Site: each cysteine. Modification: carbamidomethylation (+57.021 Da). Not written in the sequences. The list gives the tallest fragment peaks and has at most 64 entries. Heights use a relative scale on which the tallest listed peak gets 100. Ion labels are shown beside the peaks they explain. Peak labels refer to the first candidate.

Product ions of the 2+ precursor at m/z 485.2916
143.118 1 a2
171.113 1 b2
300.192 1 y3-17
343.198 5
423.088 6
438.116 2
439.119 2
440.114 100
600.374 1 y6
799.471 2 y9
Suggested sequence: VAAGAPSVGIK 60%
Observed mass: 968.569 Da

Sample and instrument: organism=Danio rerio. Zebrafish carrying CRISPR knockout alleles of naa80, the actin N-terminal acetyltransferase, were used to test whether Naa80 acetylates actins in vivo. Skeletal muscle, heart and gut from wild-type, heterozygous and homozygous (two allele) adult fish were analysed by shotgun proteomics to read actin N-terminal acetylation status. The sample: material: gut; genotype: wild type. The proteins underwent trypsin digestion. Acquisition: HCD on Orbitrap Exploris 480.